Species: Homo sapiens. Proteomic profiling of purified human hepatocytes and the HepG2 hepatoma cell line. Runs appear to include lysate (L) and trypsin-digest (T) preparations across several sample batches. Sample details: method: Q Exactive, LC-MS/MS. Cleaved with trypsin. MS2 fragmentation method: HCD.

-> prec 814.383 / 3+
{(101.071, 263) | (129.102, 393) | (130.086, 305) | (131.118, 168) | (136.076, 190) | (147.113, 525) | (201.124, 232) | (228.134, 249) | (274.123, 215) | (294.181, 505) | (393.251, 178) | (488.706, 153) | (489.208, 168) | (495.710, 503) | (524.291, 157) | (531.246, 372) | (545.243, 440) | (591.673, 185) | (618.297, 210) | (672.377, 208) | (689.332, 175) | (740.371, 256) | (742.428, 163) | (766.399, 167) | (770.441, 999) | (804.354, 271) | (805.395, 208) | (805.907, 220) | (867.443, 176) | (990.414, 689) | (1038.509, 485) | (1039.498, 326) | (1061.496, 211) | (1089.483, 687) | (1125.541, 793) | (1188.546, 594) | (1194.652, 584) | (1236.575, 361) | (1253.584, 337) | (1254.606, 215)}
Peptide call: IC[Carbamidomethyl]C[Carbamidomethyl]RVN[Deamidated]GEVVQSGNTNQMVFK, probability 99%
PTMs: carbamidomethylation on C2, carbamidomethylation on C3 and deamidation on N6 | Elemental formula: C100H165N31O34S3 | Calculated mass: 2440.1297 Da | Intensity explained: 66% | Residues whose order the peaks leave open: I1-C2, C3-V5, G7-E8, G13-N14, N16-Q17
Peak labels:
* 101.071 = immonium Q
* 129.102 = y1-H2O
* 130.086 = y1-NH3
* 147.113 = y1
* 228.134 = internal VQ
* 274.123 = b2
* 294.181 = y2
* 393.251 = y3
* 495.710 = b8++
* 524.291 = y4
* 545.243 = b9++
* 618.297 = y11-H2O++
* 689.332 = b5
* 766.399 = y6
* 804.354 = b6
* 867.443 = y7
* 990.414 = b8
* 1038.509 = y9
* 1061.496 = a9
* 1089.483 = b9
* 1125.541 = y10
* 1188.546 = b10
* 1236.575 = y11-NH3
* 1253.584 = y11